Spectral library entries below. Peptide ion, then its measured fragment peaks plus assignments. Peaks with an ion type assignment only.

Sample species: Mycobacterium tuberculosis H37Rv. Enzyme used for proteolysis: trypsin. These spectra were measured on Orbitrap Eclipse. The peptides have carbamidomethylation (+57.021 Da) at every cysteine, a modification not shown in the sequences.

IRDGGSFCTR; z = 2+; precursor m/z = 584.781
m/z 112.087 (69) Imm-R-NH3
m/z 120.080 (541) Imm-F
m/z 133.043 (84) Imm-C(cam)
m/z 158.092 (140) y(1)-NH3
m/z 175.118 (528) y(1)
m/z 253.166 (421) b(2)-NH3
m/z 259.141 (110) y(2)-NH3
m/z 270.190 (116) b(2)
m/z 355.159 (178) y(6)-H2O++
m/z 368.191 (99) b(3)-NH3
m/z 385.219 (213) b(3)
m/z 519.725 (361) y(9)-NH3++
m/z 528.242 (124) y(9)++
m/z 575.774 (396) precursor-H2O++
m/z 576.271 (399) precursor-NH3++
m/z 705.367 (126) a(7)
m/z 733.355 (298) b(7)
m/z 784.336 (439) y(7)
m/z 881.370 (103) y(8)-H2O
m/z 882.338 (99) y(8)-NH3
m/z 893.391 (137) b(8)
m/z 899.365 (999) y(8)
m/z 1038.437 (211) y(9)-NH3
Match probability: 99%